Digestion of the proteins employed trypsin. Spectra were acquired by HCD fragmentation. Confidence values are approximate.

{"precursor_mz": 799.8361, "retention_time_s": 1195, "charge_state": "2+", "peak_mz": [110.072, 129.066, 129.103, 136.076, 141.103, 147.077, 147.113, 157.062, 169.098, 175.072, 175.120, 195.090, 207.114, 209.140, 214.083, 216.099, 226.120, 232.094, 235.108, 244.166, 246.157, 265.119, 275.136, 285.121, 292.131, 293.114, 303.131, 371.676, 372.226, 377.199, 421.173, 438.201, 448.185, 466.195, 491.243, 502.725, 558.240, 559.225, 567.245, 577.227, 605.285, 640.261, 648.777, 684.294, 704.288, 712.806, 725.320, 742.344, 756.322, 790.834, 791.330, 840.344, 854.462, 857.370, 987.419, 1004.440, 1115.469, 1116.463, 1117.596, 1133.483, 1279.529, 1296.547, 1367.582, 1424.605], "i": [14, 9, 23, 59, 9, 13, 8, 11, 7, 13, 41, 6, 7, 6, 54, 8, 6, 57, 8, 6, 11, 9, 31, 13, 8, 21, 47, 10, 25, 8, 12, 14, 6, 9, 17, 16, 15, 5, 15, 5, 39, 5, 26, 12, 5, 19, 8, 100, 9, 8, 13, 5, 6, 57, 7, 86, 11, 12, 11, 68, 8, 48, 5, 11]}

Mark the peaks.
H immonium 110.072
internal GA 129.066
Y immonium 136.076
a2 147.077
b2-H2O 157.062
b2 175.072
y1 175.120
internal AY-CO 207.114
b3-H2O 214.083
internal SGA 216.099
b3 232.094
internal AY 235.108
y2 246.157
internal YE-CO 265.119
a4 275.136
b4-H2O 285.121
internal GAY 292.131
internal YE 293.114
b4 303.131
y3 377.199
internal GAYE 421.173
a5 438.201
b5-H2O 448.185
b5 466.195
y4 491.243
y8²⁺ 502.725
y9-H2O²⁺ 558.240
y9²⁺ 567.245
b6-H2O 577.227
y5 605.285
y10-NH3²⁺ 640.261
y10²⁺ 648.777
y11²⁺ 684.294
y12-NH3²⁺ 704.288
y12²⁺ 712.806
y6-NH3 725.320
y6 742.344
y13²⁺ 756.322
parent-H2O²⁺ 790.834
parent-NH3²⁺ 791.330
y7-NH3 840.344
y7 857.370
y8-NH3 987.419
y8 1004.440
y9-H2O 1115.469
y9-NH3 1116.463
y9 1133.483
y10-NH3 1279.529
y10 1296.547
y11 1367.582
y12 1424.605

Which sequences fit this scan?
SSGAYEFDHNNMAR
Match confidence: almost certain, 99%
Alternative assignments: none found

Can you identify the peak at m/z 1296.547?
The ion y10 gives the peak at m/z 1296.547; it corresponds to the last 10 residues (YEFDHNNMAR), charge 1+.

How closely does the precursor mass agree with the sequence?
Calc. m/z 799.8363, error -0.2 ppm.

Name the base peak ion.
You are looking at y6 at m/z 742.344, which corresponds to the last 6 residues (HNNMAR), charge 1+.

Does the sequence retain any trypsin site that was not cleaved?
Zero missed sites.